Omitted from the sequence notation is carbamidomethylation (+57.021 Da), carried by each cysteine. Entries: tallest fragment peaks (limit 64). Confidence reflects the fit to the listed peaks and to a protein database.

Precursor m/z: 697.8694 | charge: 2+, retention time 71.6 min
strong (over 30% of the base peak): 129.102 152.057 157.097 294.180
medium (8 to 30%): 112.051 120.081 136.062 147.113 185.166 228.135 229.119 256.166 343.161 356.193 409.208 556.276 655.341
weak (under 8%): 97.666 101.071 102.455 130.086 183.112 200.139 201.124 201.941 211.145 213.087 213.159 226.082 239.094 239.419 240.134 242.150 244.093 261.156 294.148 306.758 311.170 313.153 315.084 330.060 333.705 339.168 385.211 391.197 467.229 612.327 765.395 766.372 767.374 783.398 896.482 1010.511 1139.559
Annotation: 147.113: y1 +K, 294.180: y2 +F, 409.208: y3 +D, 556.276: y4 +F, 655.341: y5 +V, 783.398: y6 +Q, 896.482: y7 +I, 1010.511: y8 +N, 1139.559: y9 +E, 157.097: b1 +[+43.0058]-I, 256.166: b2 +V, 385.211: b3 +E, 612.327: b5 +NI, 130.086: y1-17, 391.197: y3-18, 765.395: y6-18, 766.372: y6-17, 129.102: a1, 200.139: internal NI-28, 201.124: internal VE-28, 226.082: internal EN-18, 228.135: internal NI, 229.119: internal VE, 242.150: internal IQ, 244.093: internal EN, 343.161: internal VEN, 356.193: internal NIQ, 101.071: imm Q, 120.081: imm F
Peptide: [+43.0058]-IVENIQVFDFK
Match confidence: very high
Precursor mass error: +0.1 ppm; Observed mass: 1393.724 Da; Order not fixed by the main ion series: none

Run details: Species of origin: Homo sapiens. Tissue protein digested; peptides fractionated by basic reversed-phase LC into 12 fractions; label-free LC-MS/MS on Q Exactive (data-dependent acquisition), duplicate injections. Recorded for this sample: material: lung tissue; clinical group: lung squamous cell carcinoma tumor; method: label-free LC-MS/MS, Q Exactive, basic reversed-phase fractionation; fraction: bRPLC fraction 05. Proteolysis was carried out with trypsin. Note that fragmentation was by HCD.